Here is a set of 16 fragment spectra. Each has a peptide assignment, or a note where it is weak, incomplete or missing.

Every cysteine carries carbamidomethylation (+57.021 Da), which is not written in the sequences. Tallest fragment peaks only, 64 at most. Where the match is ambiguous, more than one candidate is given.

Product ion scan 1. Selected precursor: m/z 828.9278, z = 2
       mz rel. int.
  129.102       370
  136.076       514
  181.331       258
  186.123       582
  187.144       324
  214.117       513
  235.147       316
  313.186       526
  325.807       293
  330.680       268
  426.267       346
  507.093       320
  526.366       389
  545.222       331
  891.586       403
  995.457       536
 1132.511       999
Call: NVVLVHGAFADGSGWK
Match confidence: 90%
PTMs: none
Error: -0.6 ppm
Intensity explained: 53%
Neutral mass: 1655.841 Da
Assignments: 129.102 (y1-H2O), 186.123 (a2), 214.117 (b2), 313.186 (b3), 426.267 (b4), 995.457 (y10), 1132.511 (y11)

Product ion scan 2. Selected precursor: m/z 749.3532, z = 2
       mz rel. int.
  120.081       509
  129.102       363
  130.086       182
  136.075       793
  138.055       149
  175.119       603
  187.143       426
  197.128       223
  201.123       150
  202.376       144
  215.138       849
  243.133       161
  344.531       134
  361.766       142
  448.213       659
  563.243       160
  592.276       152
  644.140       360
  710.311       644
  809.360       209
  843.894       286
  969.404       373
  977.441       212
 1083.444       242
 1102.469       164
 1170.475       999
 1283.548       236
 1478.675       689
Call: ITISNCVFDGTDR
Match confidence: 99%
PTMs: only the fixed ones
Error: -0.7 ppm
Intensity explained: 59%
From protein: Polygalacturonase (BKM63_19770, A0A1J7CF78)
Neutral mass: 1496.692 Da
Assignments: 120.081 (immonium F), 175.119 (y1), 187.143 (a2), 197.128 (b2-H2O), 201.123 (IS internal), 215.138 (b2), 448.213 (y4), 563.243 (y5), 710.311 (y6), 969.404 (y8), 1083.444 (y9), 1170.475 (y10), 1283.548 (y11)

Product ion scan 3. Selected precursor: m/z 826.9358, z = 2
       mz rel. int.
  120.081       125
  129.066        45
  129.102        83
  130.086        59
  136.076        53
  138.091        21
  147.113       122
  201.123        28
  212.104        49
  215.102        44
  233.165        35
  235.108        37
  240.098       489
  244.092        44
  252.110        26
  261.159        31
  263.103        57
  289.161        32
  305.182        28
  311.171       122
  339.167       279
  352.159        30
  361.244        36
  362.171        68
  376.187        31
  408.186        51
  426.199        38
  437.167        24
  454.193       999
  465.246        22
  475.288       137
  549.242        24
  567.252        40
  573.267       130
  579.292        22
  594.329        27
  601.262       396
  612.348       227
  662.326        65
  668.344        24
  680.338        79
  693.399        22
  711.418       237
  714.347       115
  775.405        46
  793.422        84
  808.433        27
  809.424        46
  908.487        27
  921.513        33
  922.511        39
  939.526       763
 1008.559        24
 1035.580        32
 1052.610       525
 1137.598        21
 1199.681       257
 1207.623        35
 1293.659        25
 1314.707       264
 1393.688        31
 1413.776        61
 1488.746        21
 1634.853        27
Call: [Gln->pyro-Glu]-QQVDFLLDVHNTIK
Match confidence: 99%
PTMs: cyclisation to pyroglutamate on the N-terminus
Error: +0.0 ppm
Intensity explained: 87%
From protein: Subtilase family protein (SAMN05444388_101751, A0A1M5H8U8)
Neutral mass: 1651.857 Da
Assignments: 120.081 (immonium F), 129.102 (y1-H2O), 130.086 (y1-NH3), 147.113 (y1), 212.104 (a2), 215.102 (VD internal), 233.165 (FL-CO internal), 235.108 (DF-CO internal), 240.098 (b2), 252.110 (HN internal), 261.159 (FL internal), 263.103 (DF internal), 311.171 (a3), 339.167 (b3), 361.244 (y3), 362.171 (VDF internal), 376.187 (DFL internal), 426.199 (a4), 437.167 (b4-NH3), 454.193 (b4), 465.246 (LDVH internal), 475.288 (y4), 573.267 (a5), 601.262 (b5), 612.348 (y5), 693.399 (y6-H2O), 711.418 (y6), 714.347 (b6), 808.433 (y7-H2O), 809.424 (b7-H2O), 921.513 (y8-H2O), 939.526 (y8), 1035.580 (y9-NH3), 1052.610 (y9), 1199.681 (y10), 1314.707 (y11), 1393.688 (b12), 1413.776 (y12), 1488.746 (b13-H2O)

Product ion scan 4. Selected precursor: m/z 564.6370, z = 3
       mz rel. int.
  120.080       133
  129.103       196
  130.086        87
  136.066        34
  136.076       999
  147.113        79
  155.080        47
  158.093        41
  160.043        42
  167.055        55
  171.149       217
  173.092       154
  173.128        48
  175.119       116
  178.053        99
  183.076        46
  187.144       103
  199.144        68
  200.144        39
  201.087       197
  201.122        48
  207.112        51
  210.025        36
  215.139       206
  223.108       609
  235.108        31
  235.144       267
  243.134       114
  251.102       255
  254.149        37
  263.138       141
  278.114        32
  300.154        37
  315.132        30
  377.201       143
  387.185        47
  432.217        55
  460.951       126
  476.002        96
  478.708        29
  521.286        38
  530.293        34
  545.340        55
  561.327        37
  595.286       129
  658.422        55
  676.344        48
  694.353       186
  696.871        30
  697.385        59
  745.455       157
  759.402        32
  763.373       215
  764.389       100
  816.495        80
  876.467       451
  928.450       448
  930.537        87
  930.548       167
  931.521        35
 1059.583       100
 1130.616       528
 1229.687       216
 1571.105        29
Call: EAVYVAENASLELKR
Match confidence: 99%
PTMs: none
Error: +0.1 ppm
Intensity explained: 36%
From protein: T9SS C-terminal target domain-containing protein (SAMN05444388_104392, A0A1M5N246)
Neutral mass: 1690.889 Da
Assignments: 136.076 (immonium Y), 158.093 (y1-NH3), 173.092 (a2), 175.119 (y1), 183.076 (b2-H2O), 201.087 (b2), 300.154 (b3), 315.132 (AEN internal), 521.286 (y9-H2O++), 530.293 (y9++), 545.340 (y4), 658.422 (y5), 696.871 (y12++), 745.455 (y6), 759.402 (b14++), 816.495 (y7), 930.537 (y8), 1059.583 (y9), 1130.616 (y10), 1229.687 (y11)

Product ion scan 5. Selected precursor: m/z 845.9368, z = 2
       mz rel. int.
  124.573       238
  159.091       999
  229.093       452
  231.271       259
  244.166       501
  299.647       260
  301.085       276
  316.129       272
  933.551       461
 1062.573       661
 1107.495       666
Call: NNGETLETIVTQFPK
Match confidence: 90%
PTMs: none
Error: +1.0 ppm
Intensity explained: 41%
From protein: Ig-like domain-containing protein (SAMN05444388_109157, A0A1M5S839)
Neutral mass: 1689.859 Da
Assignments: 229.093 (b2), 244.166 (y2), 933.551 (y8), 1062.573 (y9)

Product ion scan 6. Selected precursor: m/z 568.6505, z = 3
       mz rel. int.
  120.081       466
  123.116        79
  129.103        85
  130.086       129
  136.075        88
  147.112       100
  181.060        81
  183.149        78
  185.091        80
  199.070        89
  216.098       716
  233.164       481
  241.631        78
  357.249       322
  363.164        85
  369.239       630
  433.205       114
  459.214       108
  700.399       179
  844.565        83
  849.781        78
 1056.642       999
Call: SQFLGDPDFVKIPIK
Match confidence: 90%
PTMs: none
Error: +0.2 ppm
Intensity explained: 65%
From protein: Glutathione hydrolase proenzyme (SAMN05444388_11428, A0A1M5UKB5)
Neutral mass: 1702.930 Da
Assignments: 120.081 (immonium F), 129.103 (y1-H2O), 130.086 (y1-NH3), 147.112 (y1), 199.070 (b2-NH3), 216.098 (b2), 357.249 (y3), 363.164 (b3), 433.205 (FLGD internal), 700.399 (PDFVKI internal), 844.565 (y7), 1056.642 (y9)

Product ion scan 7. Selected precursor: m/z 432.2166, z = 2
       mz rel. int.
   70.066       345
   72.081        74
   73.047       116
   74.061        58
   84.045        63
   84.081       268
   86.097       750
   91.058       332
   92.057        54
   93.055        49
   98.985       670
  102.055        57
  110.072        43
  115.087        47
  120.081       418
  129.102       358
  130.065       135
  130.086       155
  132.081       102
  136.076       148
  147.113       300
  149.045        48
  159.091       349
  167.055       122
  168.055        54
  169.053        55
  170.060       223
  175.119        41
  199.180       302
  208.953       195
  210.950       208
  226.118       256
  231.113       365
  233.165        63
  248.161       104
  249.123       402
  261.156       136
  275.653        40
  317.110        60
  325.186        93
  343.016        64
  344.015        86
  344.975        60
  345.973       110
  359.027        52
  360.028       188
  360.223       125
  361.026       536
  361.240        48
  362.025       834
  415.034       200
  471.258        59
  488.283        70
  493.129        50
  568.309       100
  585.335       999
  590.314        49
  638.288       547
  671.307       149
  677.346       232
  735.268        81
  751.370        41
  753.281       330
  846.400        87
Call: WSNDLTK
Match confidence: 99%
PTMs: none
Error: +0.2 ppm
Intensity explained: 21%
From protein: Trehalose utilisation (SAMN05444388_10434, A0A1M5M3B7)
Neutral mass: 862.419 Da
Assignments: 74.061 (immonium T), 84.081 (immonium K-NH3), 86.097 (immonium L/I), 129.102 (y1-H2O), 130.086 (y1-NH3), 147.113 (y1), 159.091 (immonium W), 248.161 (y2), 590.314 (y5), 677.346 (y6)

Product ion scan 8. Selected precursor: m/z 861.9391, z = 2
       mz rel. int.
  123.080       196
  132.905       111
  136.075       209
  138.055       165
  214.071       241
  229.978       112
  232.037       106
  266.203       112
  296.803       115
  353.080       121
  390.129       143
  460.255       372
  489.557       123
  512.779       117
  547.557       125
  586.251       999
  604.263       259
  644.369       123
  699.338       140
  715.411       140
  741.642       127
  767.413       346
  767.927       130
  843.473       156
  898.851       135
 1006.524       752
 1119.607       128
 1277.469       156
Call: [Gln->pyro-Glu]-QYDLTIYQAAINAGAK
Match confidence: 90%
PTMs: cyclisation to pyroglutamate on the N-terminus
Error: +0.7 ppm
Intensity explained: 57%
From protein: beta-glucosidase (SAMN05444388_101370, A0A1M5GE14)
Neutral mass: 1721.864 Da
Assignments: 136.075 (immonium Y), 390.129 (b3), 460.255 (y5), 586.251 (b5-H2O), 604.263 (b5), 644.369 (y7), 699.338 (b6-H2O), 715.411 (y8), 843.473 (y9), 1006.524 (y10), 1119.607 (y11)

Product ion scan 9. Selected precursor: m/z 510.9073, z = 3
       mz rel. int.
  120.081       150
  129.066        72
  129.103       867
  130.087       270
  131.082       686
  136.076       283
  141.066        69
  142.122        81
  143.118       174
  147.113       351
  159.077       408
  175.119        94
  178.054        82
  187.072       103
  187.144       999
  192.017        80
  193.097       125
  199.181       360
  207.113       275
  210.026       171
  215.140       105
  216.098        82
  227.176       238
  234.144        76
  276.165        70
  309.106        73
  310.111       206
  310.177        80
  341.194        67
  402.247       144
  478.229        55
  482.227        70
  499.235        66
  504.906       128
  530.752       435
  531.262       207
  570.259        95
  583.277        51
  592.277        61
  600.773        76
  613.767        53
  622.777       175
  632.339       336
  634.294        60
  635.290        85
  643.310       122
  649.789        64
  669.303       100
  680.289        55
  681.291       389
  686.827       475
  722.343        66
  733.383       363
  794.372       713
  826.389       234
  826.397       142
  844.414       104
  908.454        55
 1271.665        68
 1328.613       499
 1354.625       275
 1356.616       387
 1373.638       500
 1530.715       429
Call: SAKGAYLYDEDGNK
Match confidence: 90%
PTMs: none
Error: +0.2 ppm
Intensity explained: 33%
From protein: Glutamate-1-semialdehyde 2,1-aminomutase (hemL, A5FIM3)
Neutral mass: 1529.700 Da
Assignments: 129.103 (y1-H2O), 130.087 (y1-NH3), 131.082 (y2++), 136.076 (immonium Y), 141.066 (b2-H2O), 147.113 (y1), 159.077 (b2), 504.906 (prec-H2O+++), 613.767 (y11-H2O++), 622.777 (y11++), 686.827 (y12++), 722.343 (y13++), 1354.625 (y12-H2O), 1530.715 (prec)

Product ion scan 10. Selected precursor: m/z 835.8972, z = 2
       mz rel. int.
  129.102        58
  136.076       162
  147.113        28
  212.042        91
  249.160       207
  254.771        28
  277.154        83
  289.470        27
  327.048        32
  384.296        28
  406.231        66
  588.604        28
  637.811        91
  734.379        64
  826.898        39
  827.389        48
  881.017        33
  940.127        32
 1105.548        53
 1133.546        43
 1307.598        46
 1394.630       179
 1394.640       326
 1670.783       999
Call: YLSSDELEGRDTGTK
Match confidence: 90%
PTMs: none
Error: +0.2 ppm
Intensity explained: 78%
From protein: Peptidase family M28 (SAMN05444388_103440, A0A1M5LFZ9)
Neutral mass: 1669.780 Da
Assignments: 129.102 (y1-H2O), 136.076 (immonium Y), 147.113 (y1), 249.160 (a2), 277.154 (b2), 406.231 (y4), 734.379 (y7), 826.898 (prec-H2O++), 827.389 (prec-NH3++), 1105.548 (y10), 1307.598 (y12), 1394.640 (y13), 1670.783 (prec)

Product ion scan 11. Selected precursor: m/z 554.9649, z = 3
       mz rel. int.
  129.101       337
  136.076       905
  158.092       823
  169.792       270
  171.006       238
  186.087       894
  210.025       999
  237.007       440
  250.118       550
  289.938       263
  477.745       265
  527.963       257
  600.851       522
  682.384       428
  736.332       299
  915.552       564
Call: NANYGDLGALKITGQK
Match confidence: 90%
PTMs: none
Error: -0.5 ppm
Intensity explained: 56%
Neutral mass: 1661.873 Da
Assignments: 129.101 (y1-H2O), 136.076 (immonium Y), 158.092 (a2), 186.087 (b2), 600.851 (y12++), 682.384 (y13++), 915.552 (y9)

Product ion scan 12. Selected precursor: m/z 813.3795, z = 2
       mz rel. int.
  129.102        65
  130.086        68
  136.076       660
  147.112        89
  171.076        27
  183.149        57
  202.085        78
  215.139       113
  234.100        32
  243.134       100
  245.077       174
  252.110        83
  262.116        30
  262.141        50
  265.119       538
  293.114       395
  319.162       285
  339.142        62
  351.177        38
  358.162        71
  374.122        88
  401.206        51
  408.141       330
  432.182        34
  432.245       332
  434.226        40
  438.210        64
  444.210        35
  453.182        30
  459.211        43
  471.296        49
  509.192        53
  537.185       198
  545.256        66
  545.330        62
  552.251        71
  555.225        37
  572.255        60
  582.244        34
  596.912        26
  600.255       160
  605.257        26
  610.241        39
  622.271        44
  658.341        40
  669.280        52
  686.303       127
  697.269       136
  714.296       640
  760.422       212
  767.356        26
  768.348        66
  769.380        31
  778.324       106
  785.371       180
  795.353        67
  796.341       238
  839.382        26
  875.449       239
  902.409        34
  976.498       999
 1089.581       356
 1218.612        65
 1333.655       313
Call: YEDEITDSQIIGDK
Match confidence: 99%
PTMs: none
Error: -1.5 ppm
Intensity explained: 66%
From protein: prolyl oligopeptidase (SAMN05444388_102614, A0A1M5JMP6)
Neutral mass: 1624.744 Da
Assignments: 129.102 (y1-H2O), 130.086 (y1-NH3), 136.076 (immonium Y), 147.112 (y1), 215.139 (IT internal), 243.134 (EI internal), 245.077 (ED internal), 262.141 (y2), 265.119 (a2), 293.114 (b2), 319.162 (y3), 358.162 (DEI internal), 374.122 (EDE internal), 408.141 (b3), 432.245 (y4), 444.210 (DSQI internal), 459.211 (DEIT internal), 509.192 (a4), 537.185 (b4), 545.330 (y5), 760.422 (y7), 875.449 (y8), 976.498 (y9), 1089.581 (y10), 1333.655 (y12)

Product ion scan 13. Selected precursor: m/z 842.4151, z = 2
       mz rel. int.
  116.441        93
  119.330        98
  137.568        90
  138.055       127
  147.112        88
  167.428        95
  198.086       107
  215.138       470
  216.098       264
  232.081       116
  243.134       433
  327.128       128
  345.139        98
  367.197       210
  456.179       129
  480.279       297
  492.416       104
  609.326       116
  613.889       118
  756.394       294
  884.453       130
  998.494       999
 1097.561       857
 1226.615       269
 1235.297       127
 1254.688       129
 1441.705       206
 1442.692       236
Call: LENTEVNQFELGYK
Match confidence: 99%
PTMs: none
Error: +0.3 ppm
Intensity explained: 77%
Neutral mass: 1682.816 Da
Assignments: 147.112 (y1), 198.086 (NT-H2O internal), 215.138 (a2), 216.098 (NT internal), 243.134 (b2), 327.128 (ENT-H2O internal), 345.139 (ENT internal), 367.197 (y3), 480.279 (y4), 609.326 (y5), 756.394 (y6), 884.453 (y7), 998.494 (y8), 1097.561 (y9), 1226.615 (y10), 1441.705 (y12)

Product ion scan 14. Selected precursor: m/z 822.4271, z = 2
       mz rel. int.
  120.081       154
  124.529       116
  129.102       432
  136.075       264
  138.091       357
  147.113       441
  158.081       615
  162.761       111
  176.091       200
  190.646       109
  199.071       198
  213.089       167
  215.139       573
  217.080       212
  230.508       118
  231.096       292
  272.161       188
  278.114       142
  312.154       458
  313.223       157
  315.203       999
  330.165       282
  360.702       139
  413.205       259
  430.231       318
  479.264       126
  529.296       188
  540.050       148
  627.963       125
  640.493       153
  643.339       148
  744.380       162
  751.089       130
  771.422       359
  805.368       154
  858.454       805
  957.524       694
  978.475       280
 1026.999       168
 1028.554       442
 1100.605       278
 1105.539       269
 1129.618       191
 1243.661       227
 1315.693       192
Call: ESLANTAVSIEVDPAK
Match confidence: 99%
PTMs: none
Error: -1.1 ppm
Intensity explained: 54%
From protein: Candidate beta-glycosidase Glycoside hydrolase family 30 (Fjoh_1563, A5FJM1)
Neutral mass: 1642.840 Da
Assignments: 129.102 (y1-H2O), 147.113 (y1), 199.071 (b2-H2O), 217.080 (b2), 272.161 (SLA internal), 312.154 (b3-H2O), 315.203 (y3), 330.165 (b3), 413.205 (y4-NH3), 430.231 (y4), 479.264 (y9++), 529.296 (y5), 771.422 (y7), 858.454 (y8), 957.524 (y9), 1028.554 (y10), 1129.618 (y11), 1243.661 (y12)

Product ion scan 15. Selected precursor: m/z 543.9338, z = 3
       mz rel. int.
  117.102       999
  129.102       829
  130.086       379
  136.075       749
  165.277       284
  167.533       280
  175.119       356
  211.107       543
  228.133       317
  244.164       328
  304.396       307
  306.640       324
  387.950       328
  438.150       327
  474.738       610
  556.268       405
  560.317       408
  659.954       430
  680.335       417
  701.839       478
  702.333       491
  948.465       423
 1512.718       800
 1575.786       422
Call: VQGFSYSTEAEKQR
Match confidence: 90%
PTMs: none
Error: +0.1 ppm
Intensity explained: 45%
From protein: Transglutaminase-like superfamily protein (SAMN05444388_105216, A0A1M5P328)
Neutral mass: 1628.780 Da
Assignments: 136.075 (immonium Y), 175.119 (y1), 211.107 (b2-NH3), 228.133 (b2), 474.738 (y8++), 556.268 (y9++), 560.317 (y4), 701.839 (y12++), 948.465 (y8), 1512.718 (y13-H2O)

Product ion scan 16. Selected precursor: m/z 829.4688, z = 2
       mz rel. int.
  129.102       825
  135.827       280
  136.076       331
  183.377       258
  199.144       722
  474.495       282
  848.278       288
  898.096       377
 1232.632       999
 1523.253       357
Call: VVVKDGEILVGCLTR
Match confidence: 60%
Alternatives: other (prob. 40%)
Neutral mass: 1656.923 Da
Assignments: 199.144 (b2), 1232.632 (y11)

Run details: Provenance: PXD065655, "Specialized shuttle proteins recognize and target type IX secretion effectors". Organism of origin: Flavobacterium johnsoniae. Cells cross-linked with DSSO, lysed in DDM, anti-GFP agarose pull-down, short SDS-PAGE stacking, in-gel trypsin digest; nanoLC C18 50 cm, Q Exactive Plus, data-dependent top-10 HCD, label-free quantification. The digest was prepared with trypsin. Note that the instrument was Q Exactive Plus. Multiply charged fragments may be listed at their singly charged m/z, since the data were charge-deconvoluted.